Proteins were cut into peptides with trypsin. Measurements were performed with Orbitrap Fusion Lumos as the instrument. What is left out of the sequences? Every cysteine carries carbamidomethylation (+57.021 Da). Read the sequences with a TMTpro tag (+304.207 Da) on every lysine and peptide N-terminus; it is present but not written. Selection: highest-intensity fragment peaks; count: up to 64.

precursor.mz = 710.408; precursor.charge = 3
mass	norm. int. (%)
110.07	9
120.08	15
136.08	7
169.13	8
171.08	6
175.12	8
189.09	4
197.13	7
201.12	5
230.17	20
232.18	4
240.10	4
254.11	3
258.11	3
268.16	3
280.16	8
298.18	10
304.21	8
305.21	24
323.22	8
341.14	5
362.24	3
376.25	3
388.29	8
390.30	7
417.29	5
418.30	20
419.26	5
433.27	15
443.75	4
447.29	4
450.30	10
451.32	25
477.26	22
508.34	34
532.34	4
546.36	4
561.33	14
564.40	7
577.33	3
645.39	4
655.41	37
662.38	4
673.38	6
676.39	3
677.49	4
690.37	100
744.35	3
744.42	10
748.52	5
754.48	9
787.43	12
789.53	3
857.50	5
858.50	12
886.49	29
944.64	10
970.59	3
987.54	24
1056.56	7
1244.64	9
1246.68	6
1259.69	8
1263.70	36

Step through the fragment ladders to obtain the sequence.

Given a precursor m/z of 710.408 and a charge of 3+, the neutral mass equals 2128.202 Da.

The y ions, taken from the C-terminus, build up from water plus a proton (19.018):
y1 451.32: +432.30 = K(+304.21)
y2 508.34: +57.02 = G
y3 655.41: +147.07 = F
y4 754.48: +99.07 = V
MH+ minus the last y ion: 1374.73 = unidentified residues

b series from the N-terminal end, starting value H+ (1.007):
b1 433.27: +432.26 = Q with the terminal +304.21
b2 561.33: +128.06 = Q
b3 690.37: +129.04 = E
b4 787.43: +97.06 = P
b5 886.49: +99.06 = V
b6 987.54: +101.05 = T

From b 987.54, y 754.48 and the neutral mass: 388.20 = unidentified residues

That gives QQEPVT[388.20 Da]VFGK; these steps do not settle the rest.

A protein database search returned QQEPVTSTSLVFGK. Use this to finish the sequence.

388.20: STSL, 388.196 by calculation
Total: 2128.203 Da calculated, 2128.202 Da from the precursor.

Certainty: confident, 99%
Labelled peaks:
y1	451.32
y2	508.34
y3	655.41
y4	754.48
b1	433.27
b2	561.33
b3	690.37
b4	787.43
b5	886.49
b6	987.54
b7-H2O	1056.56
b9-H2O	1244.64
a3	662.38
a5	858.50
PV-CO internal	169.13
TS-H2O internal	171.08
TS internal	189.09
PV internal	197.13
VT internal	201.12
QE-H2O internal	240.10
QE internal	258.11
PVT-H2O internal	280.16
PVT internal	298.18
imm F	120.08
whole tag	305.21